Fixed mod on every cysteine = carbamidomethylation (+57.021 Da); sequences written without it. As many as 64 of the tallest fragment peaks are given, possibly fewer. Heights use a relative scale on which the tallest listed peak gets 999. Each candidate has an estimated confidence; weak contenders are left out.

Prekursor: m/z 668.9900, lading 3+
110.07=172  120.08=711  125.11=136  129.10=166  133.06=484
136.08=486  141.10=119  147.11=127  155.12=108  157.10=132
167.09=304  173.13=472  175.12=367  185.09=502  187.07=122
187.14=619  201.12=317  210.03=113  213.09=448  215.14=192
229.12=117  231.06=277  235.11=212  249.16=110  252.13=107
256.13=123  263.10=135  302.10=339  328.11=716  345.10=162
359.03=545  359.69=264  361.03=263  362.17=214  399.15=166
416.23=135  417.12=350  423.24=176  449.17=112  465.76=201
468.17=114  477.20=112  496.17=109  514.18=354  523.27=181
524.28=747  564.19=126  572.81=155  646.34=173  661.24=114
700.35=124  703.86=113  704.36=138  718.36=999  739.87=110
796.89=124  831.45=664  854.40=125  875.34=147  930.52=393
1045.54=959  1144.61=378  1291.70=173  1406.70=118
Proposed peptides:
#1 LSPDDADFVDVLHTFTRG (90%)
Modified residues: none; Formula: C89H133N23O30; Intensity explained: 54%; Bond coverage: 10 of 17; Source protein: Lipoprotein lipase (LPL, P06858); Organism: Homo sapiens; Residues whose order the peaks leave open: L1-S2, D5-A6, H13-G18
Labelled peaks:
110.07=172(imm. H)  120.08=711(imm. F)  125.11=136(unassigned)  129.10=166(unassigned)  133.06=484(unassigned)
136.08=486(unassigned)  141.10=119(unassigned)  147.11=127(unassigned)  155.12=108(unassigned)  157.10=132(unassigned)
167.09=304(unassigned)  173.13=472(a2)  175.12=367(unassigned)  185.09=502(unassigned)  187.07=122(unassigned)
187.14=619(unassigned)  201.12=317(b2)  210.03=113(unassigned)  213.09=448(unassigned)  215.14=192(unassigned)
229.12=117(unassigned)  231.06=277(unassigned)  235.11=212(unassigned)  249.16=110(unassigned)  252.13=107(unassigned)
256.13=123(unassigned)  263.10=135(unassigned)  302.10=339(int. DDA)  328.11=716(int. PDD)  345.10=162(unassigned)
359.03=545(unassigned)  359.69=264(y6^2+)  361.03=263(unassigned)  362.17=214(int. DFV)  399.15=166(int. PDDA)
416.23=135(y7^2+)  417.12=350(int. DDAD)  423.24=176(unassigned)  449.17=112(int. DADF)  465.76=201(y8^2+)
468.17=114(unassigned)  477.20=112(int. DFVD)  496.17=109(unassigned)  514.18=354(int. PDDAD)  523.27=181(y9^2+)
524.28=747(unassigned)  564.19=126(unassigned)  572.81=155(y10^2+)  646.34=173(y11^2+)  661.24=114(int. PDDADF)
700.35=124(y6-18)  703.86=113(y12^2+)  704.36=138(y12^2+ iso1)  718.36=999(y6)  739.87=110(unassigned)
796.89=124(y14^2+)  831.45=664(y7)  854.40=125(y15^2+)  875.34=147(unassigned)  930.52=393(y8)
1045.54=959(y9)  1144.61=378(y10)  1291.70=173(y11)  1406.70=118(y12)

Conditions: The sample derives from Homo sapiens. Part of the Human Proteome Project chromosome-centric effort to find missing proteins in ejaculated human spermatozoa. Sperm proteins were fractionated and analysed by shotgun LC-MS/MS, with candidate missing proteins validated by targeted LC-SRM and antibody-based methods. Experimental condition: material: ejaculated spermatozoa. Fragmented using HCD.